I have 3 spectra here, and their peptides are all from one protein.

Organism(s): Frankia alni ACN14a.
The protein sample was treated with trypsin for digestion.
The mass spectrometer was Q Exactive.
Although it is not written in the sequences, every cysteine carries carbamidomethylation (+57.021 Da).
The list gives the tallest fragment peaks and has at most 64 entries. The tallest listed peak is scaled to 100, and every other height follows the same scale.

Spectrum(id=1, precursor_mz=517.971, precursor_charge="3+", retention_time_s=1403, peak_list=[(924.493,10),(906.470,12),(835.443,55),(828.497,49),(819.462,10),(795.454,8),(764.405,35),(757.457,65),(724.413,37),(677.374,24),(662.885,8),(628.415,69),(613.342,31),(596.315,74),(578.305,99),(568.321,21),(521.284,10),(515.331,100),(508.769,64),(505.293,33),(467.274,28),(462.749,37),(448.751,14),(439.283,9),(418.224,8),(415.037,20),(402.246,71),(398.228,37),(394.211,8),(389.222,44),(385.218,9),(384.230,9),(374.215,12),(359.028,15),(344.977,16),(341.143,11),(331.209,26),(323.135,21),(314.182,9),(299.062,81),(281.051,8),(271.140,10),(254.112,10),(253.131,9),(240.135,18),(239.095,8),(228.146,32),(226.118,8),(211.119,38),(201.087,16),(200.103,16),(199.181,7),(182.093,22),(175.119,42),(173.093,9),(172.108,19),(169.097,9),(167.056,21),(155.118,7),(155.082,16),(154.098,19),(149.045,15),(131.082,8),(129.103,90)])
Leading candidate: ARPAAEKAEIIAGVR
Certainty: 0.99
Other candidates: none
Marked peaks: 175.119 -> y1 | 331.209 -> y3 | 402.246 -> y4 | 515.331 -> y5 | 628.415 -> y6 | 757.457 -> y7 | 828.497 -> y8 | 662.885 -> y13²⁺ | 228.146 -> b2 | 467.274 -> b5 | 596.315 -> b6 | 724.413 -> b7 | 795.454 -> b8 | 398.228 -> b8²⁺ | 924.493 -> b9 | 462.749 -> b9²⁺ | 314.182 -> y3-NH3 | 385.218 -> y4-NH3 | 211.119 -> b2-NH3 | 154.098 -> b3-H2O²⁺ | 578.305 -> b6-H2O | 389.222 -> b8-H2O²⁺ | 568.321 -> a6 | 169.097 -> int. PA | 173.093 -> int. AE-CO | 201.087 -> int. AE | 240.135 -> int. PAA
Further peaks fit a co-eluting peptide: QAASVGFAQR/2 at m/z 517.77, with 200.103 -> b2 | 271.140 -> b3 | 374.215 -> y3 | 521.284 -> y4 | 677.374 -> y6 | 764.405 -> y7 | 835.443 -> y8

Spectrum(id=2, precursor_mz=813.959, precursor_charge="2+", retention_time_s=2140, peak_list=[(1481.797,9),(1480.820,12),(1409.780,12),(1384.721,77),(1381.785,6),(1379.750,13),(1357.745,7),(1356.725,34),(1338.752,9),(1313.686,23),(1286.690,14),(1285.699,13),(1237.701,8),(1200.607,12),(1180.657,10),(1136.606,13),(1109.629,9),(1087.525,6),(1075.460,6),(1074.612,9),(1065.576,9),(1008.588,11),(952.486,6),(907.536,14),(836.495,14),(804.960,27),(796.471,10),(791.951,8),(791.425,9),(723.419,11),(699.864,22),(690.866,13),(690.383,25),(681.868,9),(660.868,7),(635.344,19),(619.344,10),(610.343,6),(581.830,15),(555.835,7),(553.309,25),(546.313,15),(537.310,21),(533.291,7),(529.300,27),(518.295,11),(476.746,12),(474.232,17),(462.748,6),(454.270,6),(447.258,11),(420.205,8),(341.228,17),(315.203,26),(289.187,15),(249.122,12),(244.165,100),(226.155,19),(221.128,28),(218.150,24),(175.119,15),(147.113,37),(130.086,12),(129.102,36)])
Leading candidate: ALRPDAVIATTAGTAAK
Certainty: 0.99
Other candidates: none
Marked peaks: 147.113 -> y1 | 218.150 -> y2 | 289.187 -> y3 | 447.258 -> y5 | 518.295 -> y6 | 619.344 -> y7 | 791.425 -> y9 | 1074.612 -> y12 | 1286.690 -> y14 | 341.228 -> b3 | 553.309 -> b5 | 723.419 -> b7 | 836.495 -> b8 | 907.536 -> b9 | 454.270 -> b9²⁺ | 1008.588 -> b10 | 1109.629 -> b11 | 1180.657 -> b12 | 1237.701 -> b13 | 1338.752 -> b14 | 1409.780 -> b15 | 1480.820 -> b16 | 129.102 -> y1-H2O | 130.086 -> y1-NH3 | 529.300 -> y12-NH3²⁺ | 635.344 -> y14-NH3²⁺ | 546.313 -> b11-H2O²⁺ | 581.830 -> b12-H2O²⁺ | 610.343 -> b13-H2O²⁺ | 660.868 -> b14-H2O²⁺ | 1381.785 -> a15 | 804.960 -> precursor-H2O²⁺
Further peaks fit a co-eluting peptide: TFPGDRPTNTLLAPK/2 at m/z 814.44, with 244.165 -> y2 | 249.122 -> b2 | 315.203 -> y3 | 1200.607 -> b11 | 1313.686 -> b12 | 1384.721 -> b13

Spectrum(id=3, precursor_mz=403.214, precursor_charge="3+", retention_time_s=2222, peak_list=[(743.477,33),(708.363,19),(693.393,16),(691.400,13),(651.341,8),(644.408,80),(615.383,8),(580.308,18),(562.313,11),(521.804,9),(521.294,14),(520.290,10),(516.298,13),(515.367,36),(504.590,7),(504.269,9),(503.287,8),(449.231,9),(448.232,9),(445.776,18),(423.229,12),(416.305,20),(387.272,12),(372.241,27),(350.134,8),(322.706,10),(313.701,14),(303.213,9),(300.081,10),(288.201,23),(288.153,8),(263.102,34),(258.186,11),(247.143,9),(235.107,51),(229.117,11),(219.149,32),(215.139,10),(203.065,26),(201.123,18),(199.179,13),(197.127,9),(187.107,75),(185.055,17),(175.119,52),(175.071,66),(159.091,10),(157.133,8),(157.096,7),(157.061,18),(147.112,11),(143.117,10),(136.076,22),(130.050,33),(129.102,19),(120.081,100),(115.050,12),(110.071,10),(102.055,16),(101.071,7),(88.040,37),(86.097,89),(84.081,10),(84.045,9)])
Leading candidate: DSDFVEVIRK
Certainty: 0.99
Other candidates: none
Marked peaks: 147.112 -> y1 | 303.213 -> y2 | 515.367 -> y4 | 258.186 -> y4²⁺ | 644.408 -> y5 | 322.706 -> y5²⁺ | 743.477 -> y6 | 372.241 -> y6²⁺ | 445.776 -> y7²⁺ | 503.287 -> y8²⁺ | 203.065 -> b2 | 129.102 -> y1-H2O | 313.701 -> y5-H2O²⁺ | 185.055 -> b2-H2O | 300.081 -> b3-H2O | 88.040 -> a1 | 175.071 -> a2 | 201.123 -> int. VE-CO | 219.149 -> int. FV-CO | 229.117 -> int. VE | 235.107 -> int. DF-CO | 247.143 -> int. FV | 263.102 -> int. DF | 350.134 -> int. SDF | 84.045 -> E-H2O immonium | 84.081 -> K-NH3 immonium | 86.097 -> L/I immonium | 102.055 -> E immonium | 120.081 -> F immonium

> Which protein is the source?
Quinone oxidoreductase (FRAAL6600, Q0RBG3).

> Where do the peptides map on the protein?
ALRPDAVIATTAGTAAK (144-160), DSDFVEVIRK (177-186), ARPAAEKAEIIAGVR (250-264).

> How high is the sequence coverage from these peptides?
Coverage by residue: 42 of 311 (14%).